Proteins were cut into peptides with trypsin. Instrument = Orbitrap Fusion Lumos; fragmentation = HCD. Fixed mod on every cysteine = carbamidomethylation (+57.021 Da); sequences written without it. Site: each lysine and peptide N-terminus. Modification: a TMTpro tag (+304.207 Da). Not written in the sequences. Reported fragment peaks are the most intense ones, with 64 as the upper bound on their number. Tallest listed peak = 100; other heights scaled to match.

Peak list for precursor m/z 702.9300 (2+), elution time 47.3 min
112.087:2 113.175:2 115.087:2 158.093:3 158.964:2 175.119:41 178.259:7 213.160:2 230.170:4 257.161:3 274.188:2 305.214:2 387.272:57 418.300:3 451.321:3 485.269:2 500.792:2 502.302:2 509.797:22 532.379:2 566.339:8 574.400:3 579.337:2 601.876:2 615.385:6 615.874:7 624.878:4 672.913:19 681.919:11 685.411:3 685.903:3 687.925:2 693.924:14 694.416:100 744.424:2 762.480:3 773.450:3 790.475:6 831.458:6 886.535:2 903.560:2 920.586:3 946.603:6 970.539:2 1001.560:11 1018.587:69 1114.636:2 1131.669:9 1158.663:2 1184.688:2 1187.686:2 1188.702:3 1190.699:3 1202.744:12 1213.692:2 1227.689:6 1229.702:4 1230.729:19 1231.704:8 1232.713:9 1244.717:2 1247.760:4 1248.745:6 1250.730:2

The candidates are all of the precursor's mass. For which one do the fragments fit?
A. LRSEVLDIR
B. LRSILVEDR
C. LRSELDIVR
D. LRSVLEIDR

C, which is LRSELDIVR. b and y ions matched in the spectrum: 9 for A, 7 for B, 17 for C and 7 for D.

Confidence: high
Peak labels:
112.087	R-17 immonium
158.093	y1-17
175.119	y1
213.160	internal IV
257.161	y2-17
274.188	y2
305.214	tag ion
387.272	y3
418.300	b1
485.269	y4-17
500.792	b6-18^2
502.302	y4
509.797	b6^2
566.339	b7^2
574.400	b2
615.385	y5
615.874	b8^2
693.924	parent-18^2
694.416	parent-17^2
744.424	y6
762.480	a4
773.450	b4-17
790.475	b4
831.458	y7
886.535	b5-17
903.560	b5
970.539	y8-17
1001.560	b6-17
1018.587	b6
1114.636	b7-17
1131.669	b7
1202.744	a8
1230.729	b8